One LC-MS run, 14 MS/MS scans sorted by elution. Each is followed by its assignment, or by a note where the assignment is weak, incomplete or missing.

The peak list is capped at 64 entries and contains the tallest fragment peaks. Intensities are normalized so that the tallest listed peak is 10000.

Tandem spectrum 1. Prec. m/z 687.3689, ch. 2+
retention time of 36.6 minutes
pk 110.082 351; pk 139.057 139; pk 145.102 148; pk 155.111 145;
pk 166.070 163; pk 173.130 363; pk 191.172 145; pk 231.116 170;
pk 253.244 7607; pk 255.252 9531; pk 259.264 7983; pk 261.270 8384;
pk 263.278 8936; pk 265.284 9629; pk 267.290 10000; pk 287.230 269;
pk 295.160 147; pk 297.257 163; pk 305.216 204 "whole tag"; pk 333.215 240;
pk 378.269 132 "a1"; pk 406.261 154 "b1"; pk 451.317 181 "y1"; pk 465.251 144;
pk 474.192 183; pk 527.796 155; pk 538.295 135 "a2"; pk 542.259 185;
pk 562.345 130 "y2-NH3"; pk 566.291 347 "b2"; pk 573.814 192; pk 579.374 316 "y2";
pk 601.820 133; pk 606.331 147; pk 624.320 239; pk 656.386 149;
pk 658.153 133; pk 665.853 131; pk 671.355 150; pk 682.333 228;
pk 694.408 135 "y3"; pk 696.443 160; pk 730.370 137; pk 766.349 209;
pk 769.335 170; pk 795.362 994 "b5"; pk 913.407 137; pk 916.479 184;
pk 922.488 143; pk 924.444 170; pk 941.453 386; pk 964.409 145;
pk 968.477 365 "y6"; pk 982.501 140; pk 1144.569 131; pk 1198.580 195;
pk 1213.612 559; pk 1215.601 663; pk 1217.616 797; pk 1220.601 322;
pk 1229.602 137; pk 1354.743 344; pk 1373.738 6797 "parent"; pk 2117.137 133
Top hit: [TMTpro]-TC[Carbamidomethyl]GGDQK[TMTpro]
Est. probability: 0.90
Chemical formula: C44[13C]14H98N12[15N]4O19S; Calculated mass: 1372.7266 Da; Precursor error: -2.4 ppm

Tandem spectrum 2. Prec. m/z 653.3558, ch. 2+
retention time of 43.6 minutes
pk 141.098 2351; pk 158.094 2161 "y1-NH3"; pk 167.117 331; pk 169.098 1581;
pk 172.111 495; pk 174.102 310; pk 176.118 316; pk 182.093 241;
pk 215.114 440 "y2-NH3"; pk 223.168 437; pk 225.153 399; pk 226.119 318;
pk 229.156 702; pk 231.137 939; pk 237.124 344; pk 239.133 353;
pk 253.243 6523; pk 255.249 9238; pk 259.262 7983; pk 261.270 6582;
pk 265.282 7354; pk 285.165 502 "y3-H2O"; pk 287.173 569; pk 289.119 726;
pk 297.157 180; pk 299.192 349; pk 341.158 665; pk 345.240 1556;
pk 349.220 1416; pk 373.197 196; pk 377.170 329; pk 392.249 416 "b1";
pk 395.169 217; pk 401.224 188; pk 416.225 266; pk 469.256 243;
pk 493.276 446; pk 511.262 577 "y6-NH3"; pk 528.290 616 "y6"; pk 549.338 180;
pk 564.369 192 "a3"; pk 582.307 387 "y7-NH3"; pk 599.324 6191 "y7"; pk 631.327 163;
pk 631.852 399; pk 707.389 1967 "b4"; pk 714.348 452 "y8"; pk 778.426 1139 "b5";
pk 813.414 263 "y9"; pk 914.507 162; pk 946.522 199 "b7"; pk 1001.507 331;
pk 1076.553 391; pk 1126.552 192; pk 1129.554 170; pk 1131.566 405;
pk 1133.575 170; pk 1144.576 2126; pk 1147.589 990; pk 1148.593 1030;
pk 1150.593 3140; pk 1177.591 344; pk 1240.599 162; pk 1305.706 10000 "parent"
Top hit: [TMTpro]-STVDAPAGAGR
Est. probability: 0.99
Chemical formula: C48[13C]7H93N15[15N]2O19; Calculated mass: 1304.7009 Da; Precursor error: -3.0 ppm

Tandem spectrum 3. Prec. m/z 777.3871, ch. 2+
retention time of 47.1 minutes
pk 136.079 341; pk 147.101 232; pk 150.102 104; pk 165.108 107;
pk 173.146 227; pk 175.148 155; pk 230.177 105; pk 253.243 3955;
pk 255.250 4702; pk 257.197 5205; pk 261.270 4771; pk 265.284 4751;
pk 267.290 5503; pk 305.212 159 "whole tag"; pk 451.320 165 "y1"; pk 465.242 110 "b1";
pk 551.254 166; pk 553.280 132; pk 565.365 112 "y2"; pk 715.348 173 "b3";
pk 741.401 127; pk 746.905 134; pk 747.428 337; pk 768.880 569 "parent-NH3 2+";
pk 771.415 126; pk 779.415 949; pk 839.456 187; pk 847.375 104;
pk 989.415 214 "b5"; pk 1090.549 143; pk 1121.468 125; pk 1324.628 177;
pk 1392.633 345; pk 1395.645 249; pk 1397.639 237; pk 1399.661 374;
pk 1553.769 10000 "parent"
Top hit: [TMTpro]-C[Carbamidomethyl]SYC[Carbamidomethyl]NNK[TMTpro]
Est. probability: 0.90
Chemical formula: C52[13C]14H106N14[15N]4O20S2; Calculated mass: 1552.7623 Da; Precursor error: -1.7 ppm

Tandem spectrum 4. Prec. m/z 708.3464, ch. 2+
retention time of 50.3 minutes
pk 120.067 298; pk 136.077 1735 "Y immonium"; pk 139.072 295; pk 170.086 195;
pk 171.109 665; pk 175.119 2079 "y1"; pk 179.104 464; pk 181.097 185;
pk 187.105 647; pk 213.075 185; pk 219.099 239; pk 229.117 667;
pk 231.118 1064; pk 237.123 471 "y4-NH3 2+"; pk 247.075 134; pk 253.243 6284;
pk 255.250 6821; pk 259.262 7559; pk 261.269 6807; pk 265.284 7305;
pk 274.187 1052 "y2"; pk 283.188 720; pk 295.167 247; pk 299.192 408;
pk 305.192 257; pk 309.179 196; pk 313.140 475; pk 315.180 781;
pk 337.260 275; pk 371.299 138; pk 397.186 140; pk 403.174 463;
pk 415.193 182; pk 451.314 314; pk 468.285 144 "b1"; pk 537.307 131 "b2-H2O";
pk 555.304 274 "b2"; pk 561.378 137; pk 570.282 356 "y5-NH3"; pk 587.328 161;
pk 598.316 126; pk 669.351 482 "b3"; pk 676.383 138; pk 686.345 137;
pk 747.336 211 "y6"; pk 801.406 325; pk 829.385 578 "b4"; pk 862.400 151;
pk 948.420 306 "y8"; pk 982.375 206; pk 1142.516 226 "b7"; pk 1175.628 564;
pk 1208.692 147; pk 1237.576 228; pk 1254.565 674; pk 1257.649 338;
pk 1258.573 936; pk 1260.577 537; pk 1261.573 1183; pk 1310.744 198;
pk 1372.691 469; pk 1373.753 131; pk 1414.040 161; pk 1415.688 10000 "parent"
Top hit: [TMTpro]-YSNC[Carbamidomethyl]PTDVR
Est. probability: 0.90
Chemical formula: C53[13C]7H95N15[15N]2O20S; Calculated mass: 1414.6836 Da; Precursor error: -3.7 ppm

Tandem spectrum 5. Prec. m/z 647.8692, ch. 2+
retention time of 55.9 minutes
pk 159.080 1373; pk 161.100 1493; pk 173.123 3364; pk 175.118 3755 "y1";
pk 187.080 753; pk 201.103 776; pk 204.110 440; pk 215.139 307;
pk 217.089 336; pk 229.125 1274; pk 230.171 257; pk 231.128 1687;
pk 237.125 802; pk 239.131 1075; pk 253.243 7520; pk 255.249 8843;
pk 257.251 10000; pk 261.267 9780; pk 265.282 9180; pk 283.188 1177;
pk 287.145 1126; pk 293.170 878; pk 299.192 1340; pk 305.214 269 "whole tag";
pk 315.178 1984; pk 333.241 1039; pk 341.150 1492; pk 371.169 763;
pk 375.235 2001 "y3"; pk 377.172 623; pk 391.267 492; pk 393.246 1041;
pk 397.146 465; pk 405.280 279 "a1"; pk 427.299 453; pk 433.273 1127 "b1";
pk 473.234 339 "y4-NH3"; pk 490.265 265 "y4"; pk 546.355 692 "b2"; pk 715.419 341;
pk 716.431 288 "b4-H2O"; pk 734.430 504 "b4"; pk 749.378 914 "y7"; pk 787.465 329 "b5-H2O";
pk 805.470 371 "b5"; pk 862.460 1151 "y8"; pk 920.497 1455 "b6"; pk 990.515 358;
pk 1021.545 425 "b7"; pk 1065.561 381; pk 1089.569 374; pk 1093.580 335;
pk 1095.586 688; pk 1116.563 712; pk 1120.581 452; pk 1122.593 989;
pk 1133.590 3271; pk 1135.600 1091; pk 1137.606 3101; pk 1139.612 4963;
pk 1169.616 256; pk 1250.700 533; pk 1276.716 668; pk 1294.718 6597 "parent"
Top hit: [TMTpro]-QITSADTVR
Est. probability: 0.90
Chemical formula: C48[13C]7H96N14[15N]2O19; Calculated mass: 1293.7213 Da; Precursor error: +2.0 ppm

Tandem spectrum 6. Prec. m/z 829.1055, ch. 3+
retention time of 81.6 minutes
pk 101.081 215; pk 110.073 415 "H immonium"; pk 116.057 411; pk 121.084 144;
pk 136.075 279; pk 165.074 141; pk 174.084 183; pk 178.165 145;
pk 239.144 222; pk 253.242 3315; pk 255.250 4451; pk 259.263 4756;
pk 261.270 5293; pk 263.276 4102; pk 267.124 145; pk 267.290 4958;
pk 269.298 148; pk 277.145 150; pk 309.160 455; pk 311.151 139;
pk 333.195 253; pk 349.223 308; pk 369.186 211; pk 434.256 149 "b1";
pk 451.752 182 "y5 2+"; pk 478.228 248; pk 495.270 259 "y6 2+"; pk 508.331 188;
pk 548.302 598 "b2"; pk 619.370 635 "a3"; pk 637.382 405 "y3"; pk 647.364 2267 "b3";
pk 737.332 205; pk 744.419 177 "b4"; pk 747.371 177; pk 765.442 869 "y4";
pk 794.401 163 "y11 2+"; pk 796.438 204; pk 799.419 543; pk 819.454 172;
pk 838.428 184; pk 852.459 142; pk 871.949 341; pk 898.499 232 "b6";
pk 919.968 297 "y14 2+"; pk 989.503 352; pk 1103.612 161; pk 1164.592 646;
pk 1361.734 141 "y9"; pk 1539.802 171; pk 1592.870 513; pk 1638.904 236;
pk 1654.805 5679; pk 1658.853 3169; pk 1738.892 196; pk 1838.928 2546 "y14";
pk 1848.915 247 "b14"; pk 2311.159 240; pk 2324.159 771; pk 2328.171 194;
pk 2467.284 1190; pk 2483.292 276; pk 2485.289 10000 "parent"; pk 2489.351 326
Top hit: [TMTpro]-ENVPPGPEVC[Carbamidomethyl]ISHQEGK[TMTpro]
Est. probability: 0.90
Chemical formula: C95[13C]14H175N25[15N]4O34S; Calculated mass: 2484.2928 Da; Precursor error: +0.8 ppm

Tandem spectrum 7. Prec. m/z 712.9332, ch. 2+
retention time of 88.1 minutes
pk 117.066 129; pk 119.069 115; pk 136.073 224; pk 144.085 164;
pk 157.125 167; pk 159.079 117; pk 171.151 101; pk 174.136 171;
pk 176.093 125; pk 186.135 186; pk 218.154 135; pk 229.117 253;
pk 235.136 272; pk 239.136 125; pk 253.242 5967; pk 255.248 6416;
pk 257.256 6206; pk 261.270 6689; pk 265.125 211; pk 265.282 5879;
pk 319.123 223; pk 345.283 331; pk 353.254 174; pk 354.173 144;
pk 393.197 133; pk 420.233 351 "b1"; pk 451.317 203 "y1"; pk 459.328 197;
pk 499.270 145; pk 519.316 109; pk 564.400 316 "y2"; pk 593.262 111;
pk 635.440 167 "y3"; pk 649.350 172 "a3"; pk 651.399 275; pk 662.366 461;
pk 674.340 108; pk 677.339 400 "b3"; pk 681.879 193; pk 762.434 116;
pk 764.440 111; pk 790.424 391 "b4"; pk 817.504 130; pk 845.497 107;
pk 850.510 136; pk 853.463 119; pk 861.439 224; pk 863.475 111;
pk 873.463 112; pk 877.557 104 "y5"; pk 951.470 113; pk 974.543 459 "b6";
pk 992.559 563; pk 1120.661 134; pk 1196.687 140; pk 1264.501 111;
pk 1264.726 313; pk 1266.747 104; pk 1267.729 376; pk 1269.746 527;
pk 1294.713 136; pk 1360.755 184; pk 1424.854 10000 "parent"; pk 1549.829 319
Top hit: [TMTpro]-DQELALK[TMTpro]
Est. probability: 0.45
Close rivals: [TMTpro]-DQEIALK[TMTpro], probability 0.45

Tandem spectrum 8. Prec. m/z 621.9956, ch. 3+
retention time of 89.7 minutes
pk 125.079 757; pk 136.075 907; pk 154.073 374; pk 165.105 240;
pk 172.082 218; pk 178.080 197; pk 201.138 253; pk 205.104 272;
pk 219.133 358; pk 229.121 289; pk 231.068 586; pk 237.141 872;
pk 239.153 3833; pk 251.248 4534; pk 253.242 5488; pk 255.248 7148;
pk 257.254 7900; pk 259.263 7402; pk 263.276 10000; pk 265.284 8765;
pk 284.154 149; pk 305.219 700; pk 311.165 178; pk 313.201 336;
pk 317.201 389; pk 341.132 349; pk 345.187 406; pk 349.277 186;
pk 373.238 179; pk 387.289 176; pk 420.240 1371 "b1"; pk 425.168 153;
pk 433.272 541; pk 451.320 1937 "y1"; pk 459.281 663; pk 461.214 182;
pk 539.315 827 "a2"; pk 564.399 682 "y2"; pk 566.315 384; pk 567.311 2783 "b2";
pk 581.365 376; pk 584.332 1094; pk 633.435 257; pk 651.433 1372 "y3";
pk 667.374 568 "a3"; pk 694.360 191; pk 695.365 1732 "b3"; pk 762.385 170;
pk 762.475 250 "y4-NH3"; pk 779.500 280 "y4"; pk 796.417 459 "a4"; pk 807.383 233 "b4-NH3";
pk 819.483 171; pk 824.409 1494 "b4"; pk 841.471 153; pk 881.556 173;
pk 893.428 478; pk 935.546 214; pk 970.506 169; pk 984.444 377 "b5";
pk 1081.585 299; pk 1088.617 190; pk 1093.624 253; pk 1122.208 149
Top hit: [TMTpro]-DFQEC[Carbamidomethyl]TQSLK[TMTpro]
Est. probability: 0.99
Chemical formula: C68[13C]14H132N16[15N]4O26S; Calculated mass: 1862.9693 Da; Precursor error: -2.3 ppm

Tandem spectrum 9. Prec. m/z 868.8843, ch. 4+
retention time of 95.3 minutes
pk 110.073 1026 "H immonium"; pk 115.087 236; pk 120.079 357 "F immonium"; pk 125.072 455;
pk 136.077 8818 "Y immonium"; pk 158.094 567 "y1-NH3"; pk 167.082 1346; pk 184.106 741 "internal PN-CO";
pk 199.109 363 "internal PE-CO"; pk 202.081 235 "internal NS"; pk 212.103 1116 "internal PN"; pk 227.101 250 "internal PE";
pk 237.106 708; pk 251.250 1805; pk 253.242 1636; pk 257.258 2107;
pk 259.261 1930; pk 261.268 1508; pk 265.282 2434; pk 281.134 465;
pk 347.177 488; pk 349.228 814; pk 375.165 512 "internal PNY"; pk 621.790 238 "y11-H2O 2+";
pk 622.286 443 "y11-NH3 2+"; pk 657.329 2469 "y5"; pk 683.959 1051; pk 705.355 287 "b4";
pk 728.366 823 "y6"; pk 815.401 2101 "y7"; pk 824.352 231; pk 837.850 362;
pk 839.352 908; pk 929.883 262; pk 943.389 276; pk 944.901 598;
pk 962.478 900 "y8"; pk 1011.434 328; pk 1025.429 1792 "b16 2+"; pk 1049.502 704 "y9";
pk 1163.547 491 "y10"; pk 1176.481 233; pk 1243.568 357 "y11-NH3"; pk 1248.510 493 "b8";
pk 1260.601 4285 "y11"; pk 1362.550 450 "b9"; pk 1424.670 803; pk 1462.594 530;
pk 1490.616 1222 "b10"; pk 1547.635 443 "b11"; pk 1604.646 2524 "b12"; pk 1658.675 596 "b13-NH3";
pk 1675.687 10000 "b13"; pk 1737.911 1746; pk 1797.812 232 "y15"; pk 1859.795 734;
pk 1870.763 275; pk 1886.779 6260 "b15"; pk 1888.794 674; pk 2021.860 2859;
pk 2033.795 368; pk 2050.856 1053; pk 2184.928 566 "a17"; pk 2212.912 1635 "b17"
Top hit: [TMTpro]-DGPMC[Carbamidomethyl]MHDNQGGAPNYYPNSFSAPEQQR
Est. probability: 0.99
Chemical formula: C140[13C]7H215N41[15N]2O49S3; Calculated mass: 3471.4991 Da; Precursor error: +2.6 ppm

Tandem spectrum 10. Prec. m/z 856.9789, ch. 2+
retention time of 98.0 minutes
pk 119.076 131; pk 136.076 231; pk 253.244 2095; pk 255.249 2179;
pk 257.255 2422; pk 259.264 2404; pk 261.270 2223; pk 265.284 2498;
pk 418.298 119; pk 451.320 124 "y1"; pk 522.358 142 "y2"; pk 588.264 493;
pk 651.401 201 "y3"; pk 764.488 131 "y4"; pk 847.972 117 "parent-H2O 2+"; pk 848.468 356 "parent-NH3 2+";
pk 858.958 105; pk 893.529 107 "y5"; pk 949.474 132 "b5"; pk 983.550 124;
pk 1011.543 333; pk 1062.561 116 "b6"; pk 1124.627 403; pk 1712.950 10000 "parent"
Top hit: [TMTpro]-NLC[Carbamidomethyl]QELEAK[TMTpro]
Est. probability: 0.90
Chemical formula: C61[13C]14H127N15[15N]4O23S; Calculated mass: 1711.9424 Da; Precursor error: +0.5 ppm

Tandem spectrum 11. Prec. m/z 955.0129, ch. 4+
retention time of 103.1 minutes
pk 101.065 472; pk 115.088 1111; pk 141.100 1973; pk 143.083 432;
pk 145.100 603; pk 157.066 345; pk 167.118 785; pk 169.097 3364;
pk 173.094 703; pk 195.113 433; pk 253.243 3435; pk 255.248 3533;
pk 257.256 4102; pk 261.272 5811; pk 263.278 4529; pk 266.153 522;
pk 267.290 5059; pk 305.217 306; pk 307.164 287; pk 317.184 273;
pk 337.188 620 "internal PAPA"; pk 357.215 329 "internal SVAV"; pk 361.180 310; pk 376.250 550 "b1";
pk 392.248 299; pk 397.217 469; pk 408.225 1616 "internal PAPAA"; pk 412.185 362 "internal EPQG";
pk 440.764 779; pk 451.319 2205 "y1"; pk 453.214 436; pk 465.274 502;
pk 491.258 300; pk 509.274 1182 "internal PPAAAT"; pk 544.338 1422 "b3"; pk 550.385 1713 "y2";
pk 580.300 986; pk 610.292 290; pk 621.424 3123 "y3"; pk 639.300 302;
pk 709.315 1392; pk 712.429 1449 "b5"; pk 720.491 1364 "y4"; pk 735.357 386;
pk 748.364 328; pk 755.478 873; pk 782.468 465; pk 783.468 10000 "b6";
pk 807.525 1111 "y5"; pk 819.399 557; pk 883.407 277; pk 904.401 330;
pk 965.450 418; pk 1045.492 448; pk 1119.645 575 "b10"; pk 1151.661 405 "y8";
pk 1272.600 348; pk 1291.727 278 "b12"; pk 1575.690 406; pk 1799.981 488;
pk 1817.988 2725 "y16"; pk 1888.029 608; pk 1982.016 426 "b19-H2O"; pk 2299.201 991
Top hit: [TMTpro]-APAPAAPPAAATPEPQGEAPPAAATASSEQSVAVK[TMTpro]
Est. probability: 0.90
Chemical formula: C155[13C]14H272N40[15N]4O55; Calculated mass: 3816.0191 Da; Precursor error: +0.9 ppm

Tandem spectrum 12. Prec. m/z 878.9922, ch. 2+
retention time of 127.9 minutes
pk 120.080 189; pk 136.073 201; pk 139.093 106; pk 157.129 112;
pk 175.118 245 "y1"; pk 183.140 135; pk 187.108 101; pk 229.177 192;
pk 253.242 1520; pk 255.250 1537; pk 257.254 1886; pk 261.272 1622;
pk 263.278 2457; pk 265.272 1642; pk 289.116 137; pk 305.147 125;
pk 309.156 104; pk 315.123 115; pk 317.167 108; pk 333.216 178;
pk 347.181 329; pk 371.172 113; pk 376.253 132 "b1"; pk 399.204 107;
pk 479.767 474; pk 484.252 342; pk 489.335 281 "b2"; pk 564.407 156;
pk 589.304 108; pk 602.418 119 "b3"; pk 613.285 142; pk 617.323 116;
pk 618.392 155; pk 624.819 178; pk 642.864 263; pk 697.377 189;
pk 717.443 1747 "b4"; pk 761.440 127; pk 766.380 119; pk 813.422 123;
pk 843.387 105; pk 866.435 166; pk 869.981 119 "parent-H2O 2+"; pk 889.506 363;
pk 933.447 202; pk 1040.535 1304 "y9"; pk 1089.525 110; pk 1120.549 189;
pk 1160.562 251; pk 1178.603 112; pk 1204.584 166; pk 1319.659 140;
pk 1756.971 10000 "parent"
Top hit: [TMTpro]-ALLDPPLELNSDR
Est. probability: 0.90
Chemical formula: C71[13C]7H130N18[15N]2O25; Calculated mass: 1755.9692 Da; Precursor error: +0.4 ppm

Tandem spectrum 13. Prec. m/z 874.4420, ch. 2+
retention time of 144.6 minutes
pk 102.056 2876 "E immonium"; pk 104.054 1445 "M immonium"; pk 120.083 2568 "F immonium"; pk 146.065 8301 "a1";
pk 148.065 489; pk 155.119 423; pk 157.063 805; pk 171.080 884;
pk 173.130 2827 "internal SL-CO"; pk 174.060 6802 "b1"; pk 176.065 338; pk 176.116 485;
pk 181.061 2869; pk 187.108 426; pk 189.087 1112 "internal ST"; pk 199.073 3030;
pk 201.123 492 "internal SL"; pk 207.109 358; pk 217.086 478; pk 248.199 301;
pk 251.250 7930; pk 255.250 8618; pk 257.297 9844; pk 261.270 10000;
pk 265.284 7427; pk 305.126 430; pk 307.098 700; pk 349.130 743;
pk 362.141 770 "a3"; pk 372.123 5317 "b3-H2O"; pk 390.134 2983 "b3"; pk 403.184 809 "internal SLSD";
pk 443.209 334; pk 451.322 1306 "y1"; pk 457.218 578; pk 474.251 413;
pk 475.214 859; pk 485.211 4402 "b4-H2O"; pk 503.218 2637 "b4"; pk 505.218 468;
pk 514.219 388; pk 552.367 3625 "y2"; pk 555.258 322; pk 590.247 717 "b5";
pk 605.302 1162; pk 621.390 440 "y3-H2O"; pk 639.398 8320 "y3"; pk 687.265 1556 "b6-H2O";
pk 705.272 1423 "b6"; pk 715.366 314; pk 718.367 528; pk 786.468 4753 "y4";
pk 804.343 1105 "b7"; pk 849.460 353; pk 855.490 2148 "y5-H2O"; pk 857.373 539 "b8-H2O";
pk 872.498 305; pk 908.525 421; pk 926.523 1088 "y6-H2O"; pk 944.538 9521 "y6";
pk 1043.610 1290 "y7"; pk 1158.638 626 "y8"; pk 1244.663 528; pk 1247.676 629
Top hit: [Acetyl]-MESLSDVASFSTK[TMTpro]
Est. probability: 0.99
Chemical formula: C69[13C]7H123N15[15N]2O27S; Calculated mass: 1746.8671 Da; Precursor error: +1.4 ppm

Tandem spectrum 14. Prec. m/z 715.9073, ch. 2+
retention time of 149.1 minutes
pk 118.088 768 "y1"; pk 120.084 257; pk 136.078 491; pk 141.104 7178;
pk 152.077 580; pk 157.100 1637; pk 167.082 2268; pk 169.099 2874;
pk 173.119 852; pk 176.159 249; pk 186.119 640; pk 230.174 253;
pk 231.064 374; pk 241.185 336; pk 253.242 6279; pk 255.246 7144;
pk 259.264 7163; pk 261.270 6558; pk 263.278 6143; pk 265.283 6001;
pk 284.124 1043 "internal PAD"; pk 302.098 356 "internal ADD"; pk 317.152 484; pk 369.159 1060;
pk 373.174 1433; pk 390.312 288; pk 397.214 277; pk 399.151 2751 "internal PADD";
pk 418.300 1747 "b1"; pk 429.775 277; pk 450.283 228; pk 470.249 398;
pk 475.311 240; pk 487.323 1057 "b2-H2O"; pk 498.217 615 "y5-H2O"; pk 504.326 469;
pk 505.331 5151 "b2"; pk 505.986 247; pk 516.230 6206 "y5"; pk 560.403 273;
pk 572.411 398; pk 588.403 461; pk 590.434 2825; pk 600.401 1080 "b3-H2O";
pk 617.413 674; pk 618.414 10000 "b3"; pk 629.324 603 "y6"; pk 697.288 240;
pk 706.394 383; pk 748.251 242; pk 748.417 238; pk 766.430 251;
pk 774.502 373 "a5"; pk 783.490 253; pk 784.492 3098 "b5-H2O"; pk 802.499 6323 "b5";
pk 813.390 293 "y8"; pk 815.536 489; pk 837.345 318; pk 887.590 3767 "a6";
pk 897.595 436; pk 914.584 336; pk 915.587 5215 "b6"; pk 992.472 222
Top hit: [TMTpro]-ISIPSLPADDV
Est. probability: 0.99
Chemical formula: C58[13C]7H108N12[15N]2O21; Calculated mass: 1429.7989 Da; Precursor error: +0.8 ppm

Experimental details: organism=Cricetulus griseus. The sample: run type: fraction series; strain: CHO-K1 GS; material: cells; extract: tryptic peptides, high pH reversed-phase fraction; fraction: fraction 2. Peptides were generated by digestion with trypsin. Analysis was carried out on timsTOF Pro.